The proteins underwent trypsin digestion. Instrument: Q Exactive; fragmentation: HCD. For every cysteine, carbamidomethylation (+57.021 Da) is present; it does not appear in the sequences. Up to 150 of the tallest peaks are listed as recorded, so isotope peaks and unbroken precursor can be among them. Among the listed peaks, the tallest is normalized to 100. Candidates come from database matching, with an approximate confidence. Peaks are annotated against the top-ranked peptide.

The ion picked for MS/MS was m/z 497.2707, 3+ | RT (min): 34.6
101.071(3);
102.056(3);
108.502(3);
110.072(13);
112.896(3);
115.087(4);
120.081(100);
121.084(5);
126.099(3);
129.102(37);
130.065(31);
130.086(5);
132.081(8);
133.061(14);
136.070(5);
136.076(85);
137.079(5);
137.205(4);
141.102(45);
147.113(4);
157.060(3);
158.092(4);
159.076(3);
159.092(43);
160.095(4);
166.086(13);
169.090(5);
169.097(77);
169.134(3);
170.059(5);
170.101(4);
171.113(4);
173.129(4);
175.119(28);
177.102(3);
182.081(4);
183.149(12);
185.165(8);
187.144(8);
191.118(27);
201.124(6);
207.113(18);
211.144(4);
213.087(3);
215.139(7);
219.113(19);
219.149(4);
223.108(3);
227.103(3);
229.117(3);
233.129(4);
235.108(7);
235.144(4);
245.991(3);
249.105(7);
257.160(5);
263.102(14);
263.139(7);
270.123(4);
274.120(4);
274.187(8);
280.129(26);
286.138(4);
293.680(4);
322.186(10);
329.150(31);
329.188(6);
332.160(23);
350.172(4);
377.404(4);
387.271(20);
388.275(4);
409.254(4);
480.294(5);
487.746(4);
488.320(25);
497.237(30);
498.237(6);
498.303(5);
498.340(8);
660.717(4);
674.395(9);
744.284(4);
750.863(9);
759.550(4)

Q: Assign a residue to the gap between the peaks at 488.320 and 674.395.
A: The distance between the peaks is 186.075, which fits the residue mass of tryptophan (W), 186.079.

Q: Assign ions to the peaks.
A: 175.119 y1, 274.187 y2, 387.271 y3, 488.320 y4, 674.395 y5, 129.102 b2(2+), 158.092 y1-NH3, 257.160 y2-NH3, 329.188 y5-NH3(2+), 102.056 imm E, 159.092 imm W, 160.095 imm W 13C, 388.275 y3 13C

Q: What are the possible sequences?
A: KKEDLSDWTLVR
Match probability: 0.99

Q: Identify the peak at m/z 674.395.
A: m/z 674.395 is y5: the last 5 residues (WTLVR), charge 1+.